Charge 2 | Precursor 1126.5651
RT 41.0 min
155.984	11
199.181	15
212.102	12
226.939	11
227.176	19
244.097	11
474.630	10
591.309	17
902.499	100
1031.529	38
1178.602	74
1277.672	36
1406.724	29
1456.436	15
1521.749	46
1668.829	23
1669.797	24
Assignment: LIENNFDEVFEPLTSESLR
Match probability: 0.99
Mods: none
Elemental formula: C100H154N24O35
Cleavages seen: 9 of 18
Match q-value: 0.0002
Neutral mass: 2251.116 Da
Cleavage: one end was not made by the enzyme
Stretches of unproven order: E3-N5, P12-T14, S15-R19
What each peak is:
ion	m/z
a2	199.181
b2	227.176
y5	591.309
y8	902.499
y9	1031.529
y10	1178.602
y11	1277.672
y12	1406.724
y13	1521.749
y14	1668.829

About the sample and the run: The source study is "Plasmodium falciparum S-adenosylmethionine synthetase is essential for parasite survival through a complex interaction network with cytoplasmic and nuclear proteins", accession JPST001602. enzyme=trypsin. Dissociation method: HCD.